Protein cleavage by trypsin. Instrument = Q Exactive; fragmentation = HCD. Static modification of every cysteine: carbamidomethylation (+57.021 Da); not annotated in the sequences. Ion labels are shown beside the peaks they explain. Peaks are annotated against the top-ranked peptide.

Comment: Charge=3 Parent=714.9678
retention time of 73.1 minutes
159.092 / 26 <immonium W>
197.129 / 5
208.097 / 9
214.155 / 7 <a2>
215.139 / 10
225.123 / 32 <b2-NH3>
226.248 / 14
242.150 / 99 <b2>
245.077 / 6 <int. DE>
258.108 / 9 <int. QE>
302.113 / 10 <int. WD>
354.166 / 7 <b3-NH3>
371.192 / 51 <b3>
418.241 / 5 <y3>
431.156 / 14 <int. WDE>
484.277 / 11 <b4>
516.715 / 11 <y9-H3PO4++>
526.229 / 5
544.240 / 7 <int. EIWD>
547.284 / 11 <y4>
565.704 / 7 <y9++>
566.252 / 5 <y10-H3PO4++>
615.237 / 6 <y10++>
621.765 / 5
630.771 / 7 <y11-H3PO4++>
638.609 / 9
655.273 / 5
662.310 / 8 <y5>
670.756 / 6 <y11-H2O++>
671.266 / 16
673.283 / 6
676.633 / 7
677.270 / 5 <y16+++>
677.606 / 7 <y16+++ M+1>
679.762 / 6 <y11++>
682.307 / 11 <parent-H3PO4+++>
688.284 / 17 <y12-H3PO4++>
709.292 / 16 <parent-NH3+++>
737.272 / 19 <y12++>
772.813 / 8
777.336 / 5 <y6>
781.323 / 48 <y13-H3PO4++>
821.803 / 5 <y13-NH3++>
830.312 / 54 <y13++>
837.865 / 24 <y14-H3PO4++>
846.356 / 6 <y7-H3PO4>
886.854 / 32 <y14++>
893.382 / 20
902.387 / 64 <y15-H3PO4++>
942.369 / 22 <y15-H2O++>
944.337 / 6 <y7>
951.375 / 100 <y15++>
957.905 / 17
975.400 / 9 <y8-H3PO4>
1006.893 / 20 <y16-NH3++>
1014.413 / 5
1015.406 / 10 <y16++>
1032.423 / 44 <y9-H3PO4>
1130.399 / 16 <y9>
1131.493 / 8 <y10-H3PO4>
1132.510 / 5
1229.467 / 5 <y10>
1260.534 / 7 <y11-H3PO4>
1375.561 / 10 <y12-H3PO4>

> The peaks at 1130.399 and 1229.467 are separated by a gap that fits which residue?
The gap comes to 99.068. The residue that fits is valine (V), residue mass 99.068.

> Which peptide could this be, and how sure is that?
LQEIWDEVGES[Phospho]DDERDK [99%]